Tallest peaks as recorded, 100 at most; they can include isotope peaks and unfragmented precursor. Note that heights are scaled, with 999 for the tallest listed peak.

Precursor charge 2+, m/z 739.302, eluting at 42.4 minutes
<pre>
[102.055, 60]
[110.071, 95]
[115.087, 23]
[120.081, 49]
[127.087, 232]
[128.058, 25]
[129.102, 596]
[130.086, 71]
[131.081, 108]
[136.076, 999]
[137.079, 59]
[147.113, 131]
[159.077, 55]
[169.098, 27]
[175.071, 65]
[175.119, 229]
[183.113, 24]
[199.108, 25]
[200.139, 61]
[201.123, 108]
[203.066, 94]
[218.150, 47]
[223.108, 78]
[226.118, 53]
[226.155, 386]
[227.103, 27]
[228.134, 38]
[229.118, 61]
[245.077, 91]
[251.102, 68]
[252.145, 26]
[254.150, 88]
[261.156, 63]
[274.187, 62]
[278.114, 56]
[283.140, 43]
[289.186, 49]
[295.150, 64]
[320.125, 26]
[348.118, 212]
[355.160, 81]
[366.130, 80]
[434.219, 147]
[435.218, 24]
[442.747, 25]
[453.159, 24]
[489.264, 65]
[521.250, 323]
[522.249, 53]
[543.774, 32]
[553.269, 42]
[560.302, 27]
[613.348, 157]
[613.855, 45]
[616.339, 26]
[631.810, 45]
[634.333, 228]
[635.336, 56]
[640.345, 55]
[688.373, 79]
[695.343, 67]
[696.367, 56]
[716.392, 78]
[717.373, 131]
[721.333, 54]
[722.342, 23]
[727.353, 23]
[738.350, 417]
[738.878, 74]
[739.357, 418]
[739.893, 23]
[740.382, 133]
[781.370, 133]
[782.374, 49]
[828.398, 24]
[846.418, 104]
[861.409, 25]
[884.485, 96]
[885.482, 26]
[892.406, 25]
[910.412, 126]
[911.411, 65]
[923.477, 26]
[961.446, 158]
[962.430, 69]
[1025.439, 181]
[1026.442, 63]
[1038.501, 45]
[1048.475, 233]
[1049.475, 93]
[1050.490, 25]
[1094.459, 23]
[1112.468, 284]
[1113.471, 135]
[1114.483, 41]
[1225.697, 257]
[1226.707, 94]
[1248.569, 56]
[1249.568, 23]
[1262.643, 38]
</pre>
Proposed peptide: DSYSDEM(ox)LSC(cam)VR
Match probability: 0.99
Chemical formula: C58H92N16O25S2 | Monoisotopic mass: 1476.5861 Da | Explained intensity: 44% | Cleavages seen: 10 of 11 | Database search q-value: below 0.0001 | Protein match: Uncharacterized protein (A0A7M7Q3P4) | Location: 550-561 | Taxon: Nasonia vitripennis | Neutral mass: 1476.589 Da | Residues the ladder does not order: D1-S2
Matched peaks: 102.055 (immonium E); 136.076 (immonium Y); 137.079 (immonium Y isotope); 175.071 (a2); 175.119 (y1); 203.066 (b2); 274.187 (y2); 348.118 (b3-H2O); 366.130 (b3); 434.219 (y3); 435.218 (y3 isotope); 453.159 (b4); 521.250 (y4); 522.249 (y4 isotope); 634.333 (y5); 635.336 (y5 isotope); 717.373 (y6-CH4SO); 781.370 (y6); 782.374 (y6 isotope); 846.418 (y7-CH4SO); 892.406 (y7-H2O); 910.412 (y7); 911.411 (y7 isotope); 961.446 (y8-CH4SO); 1025.439 (y8); 1026.442 (y8 isotope); 1048.475 (y9-CH4SO); 1049.475 (y9-CH4SO isotope); 1094.459 (y9-H2O); 1112.468 (y9); 1113.471 (y9 isotope); 1114.483 (y9 2nd isotope)

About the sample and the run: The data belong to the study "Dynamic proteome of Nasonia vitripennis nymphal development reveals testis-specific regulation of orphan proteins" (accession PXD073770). The sample was sourced from Nasonia vitripennis. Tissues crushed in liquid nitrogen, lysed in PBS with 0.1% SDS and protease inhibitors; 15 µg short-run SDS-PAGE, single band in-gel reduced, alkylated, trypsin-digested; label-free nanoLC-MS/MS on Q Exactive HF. Proteolytic enzyme: trypsin. MS instrument: Q Exactive HF.